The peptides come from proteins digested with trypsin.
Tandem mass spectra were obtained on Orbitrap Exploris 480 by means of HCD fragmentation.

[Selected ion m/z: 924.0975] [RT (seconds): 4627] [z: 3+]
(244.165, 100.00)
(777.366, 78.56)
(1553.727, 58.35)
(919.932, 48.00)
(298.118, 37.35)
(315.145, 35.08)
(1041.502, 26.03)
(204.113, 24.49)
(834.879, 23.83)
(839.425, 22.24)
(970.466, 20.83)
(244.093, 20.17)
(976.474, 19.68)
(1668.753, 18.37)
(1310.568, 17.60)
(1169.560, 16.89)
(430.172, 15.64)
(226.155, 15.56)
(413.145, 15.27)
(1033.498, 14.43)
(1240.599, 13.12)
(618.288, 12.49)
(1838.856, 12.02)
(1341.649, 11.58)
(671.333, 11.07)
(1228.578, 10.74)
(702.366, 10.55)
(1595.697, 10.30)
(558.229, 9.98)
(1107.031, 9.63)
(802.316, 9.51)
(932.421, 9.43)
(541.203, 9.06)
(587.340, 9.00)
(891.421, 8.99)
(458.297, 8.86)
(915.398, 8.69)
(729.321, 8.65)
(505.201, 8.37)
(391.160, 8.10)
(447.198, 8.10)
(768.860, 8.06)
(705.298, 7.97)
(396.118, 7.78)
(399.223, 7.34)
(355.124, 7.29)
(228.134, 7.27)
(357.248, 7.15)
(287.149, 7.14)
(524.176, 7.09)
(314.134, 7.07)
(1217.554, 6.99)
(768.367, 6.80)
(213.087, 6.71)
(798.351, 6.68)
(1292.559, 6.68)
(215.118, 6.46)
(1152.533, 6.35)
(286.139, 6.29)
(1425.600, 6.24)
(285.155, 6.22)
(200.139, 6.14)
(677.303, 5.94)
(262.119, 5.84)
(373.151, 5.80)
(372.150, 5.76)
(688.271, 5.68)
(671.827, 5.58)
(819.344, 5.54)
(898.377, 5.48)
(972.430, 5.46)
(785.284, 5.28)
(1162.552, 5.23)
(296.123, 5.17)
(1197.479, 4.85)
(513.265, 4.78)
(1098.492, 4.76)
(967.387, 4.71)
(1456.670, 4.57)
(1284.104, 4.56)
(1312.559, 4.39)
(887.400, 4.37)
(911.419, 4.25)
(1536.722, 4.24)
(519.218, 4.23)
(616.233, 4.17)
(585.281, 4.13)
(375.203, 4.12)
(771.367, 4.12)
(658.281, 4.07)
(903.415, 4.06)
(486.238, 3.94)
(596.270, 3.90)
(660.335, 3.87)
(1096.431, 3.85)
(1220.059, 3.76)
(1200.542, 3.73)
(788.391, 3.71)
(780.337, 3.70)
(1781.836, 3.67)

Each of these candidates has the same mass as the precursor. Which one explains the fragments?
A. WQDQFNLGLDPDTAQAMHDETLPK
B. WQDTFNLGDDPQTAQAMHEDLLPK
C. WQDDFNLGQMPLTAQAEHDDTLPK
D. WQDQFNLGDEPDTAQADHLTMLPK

A, namely WQDQFNLGLDPDTAQAMHDETLPK. Per candidate, the matched b and y ions number 33 for A, 5 for B, 6 for C and 16 for D.

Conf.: high
Marked peaks:
- 200.14: int. NL-CO
- 213.09: int. DP
- 226.16: y2-H2O
- 228.13: int. NL
- 244.09: int. QD
- 244.17: y2
- 262.12: int. FN
- 285.16: int. NLG
- 286.14: int. GLD
- 287.15: a2
- 296.12: int. PDT-H2O
- 298.12: b2-NH3
- 314.13: int. PDT
- 315.15: b2
- 357.25: y3
- 372.15: int. QDQ
- 375.20: int. FNL
- 391.16: int. DQF
- 399.22: int. LGLD
- 413.15: b3-NH3
- 430.17: b3
- 458.30: y4
- 505.20: int. DQFN
- 519.22: int. QDQF
- 541.20: b4-NH3
- 558.23: b4
- 585.28: y10++
- 587.34: y5
- 671.33: y12++
- 677.30: a5
- 688.27: b5-NH3
- 702.37: y6
- 705.30: b5
- 768.37: y14-H2O++
- 768.86: y14-NH3++
- 777.37: y14++
- 802.32: b6-NH3
- 819.34: b6
- 834.88: y15++
- 839.43: y7
- 891.42: y16++
- 911.42: y17-NH3++
- 915.40: b7-NH3
- 919.93: y17++
- 932.42: b7
- 970.47: y8
- 976.47: y18++
- 1033.50: y19++
- 1041.50: y9
- 1107.03: y20++
- 1152.53: y10-NH3
- 1162.55: y21-NH3++
- 1169.56: y10
- 1200.54: b10-NH3
- 1217.55: b10
- 1220.06: y22-NH3++
- 1228.58: y22++
- 1240.60: y11
- 1341.65: y12
- 1456.67: y13
- 1553.73: y14
- 1668.75: y15
- 1781.84: y16
- 1838.86: y17